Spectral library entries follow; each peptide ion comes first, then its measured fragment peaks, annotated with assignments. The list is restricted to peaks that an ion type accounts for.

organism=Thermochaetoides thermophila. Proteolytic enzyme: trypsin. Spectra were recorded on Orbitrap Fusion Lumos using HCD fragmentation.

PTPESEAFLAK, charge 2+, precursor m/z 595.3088
181.096	28	b2-H2O+
199.107	387	b2+
201.123	26	y2-NH3+
218.149	70	y2+
227.102	127	internal-PE
314.132	28	internal-PES
331.234	32	y3+
478.303	51	y4+
487.254	71	y9-H2O++
496.258	879	y9++
514.212	33	internal-PESEA
546.781	107	y10++
549.339	62	y5+
661.282	75	internal-PESEAF
678.379	29	y6+
765.413	240	y7+
876.448	36	y8-H2O+
894.456	181	y8+
991.509	999	y9+
1092.561	56	y10+
Probability correct: 0.99